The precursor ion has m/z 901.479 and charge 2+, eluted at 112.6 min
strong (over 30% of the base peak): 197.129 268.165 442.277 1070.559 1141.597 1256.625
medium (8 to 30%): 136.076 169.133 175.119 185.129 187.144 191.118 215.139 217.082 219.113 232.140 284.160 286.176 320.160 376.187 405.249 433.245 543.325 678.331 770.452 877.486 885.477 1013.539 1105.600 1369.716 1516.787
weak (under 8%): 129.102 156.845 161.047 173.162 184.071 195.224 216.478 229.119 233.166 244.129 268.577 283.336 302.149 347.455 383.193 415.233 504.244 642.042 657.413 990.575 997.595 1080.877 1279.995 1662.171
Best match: ITAFLDAGQDNLTPLGR, probability 0.99
Mods: none
Explained intensity: 74%
Bond coverage: 13 of 16
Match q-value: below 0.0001
Measured neutral mass: 1800.943 Da
Ions assigned:
- y1+, 175.119
- y2+, 232.140
- y4+, 442.277
- y5+, 543.325
- y7+, 770.452
- y8+, 885.477
- y9+, 1013.539
- y10+, 1070.559
- y11+, 1141.597
- y12+, 1256.625
- y13+, 1369.716
- y14+, 1516.787
- b2+, 215.139
- b3+, 286.176
- b4+, 433.245
- b2-H2O+, 197.129
- b3-H2O+, 268.165
- b4-H2O+, 415.233
- a2+, 187.144
- a4+, 405.249
- AF-CO internal, 191.118
- AF internal, 219.113
- LD internal, 229.119
- TAF-H2O internal, 302.149
- TAF internal, 320.160
- FLD internal, 376.187

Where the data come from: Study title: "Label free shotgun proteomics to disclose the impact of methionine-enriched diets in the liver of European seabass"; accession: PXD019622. Sample origin: Dicentrarchus labrax. Conditions of this sample: material: liver; time: 85 days of feeding. Proteins were subjected to digestion with trypsin. MS instrument: Q Exactive.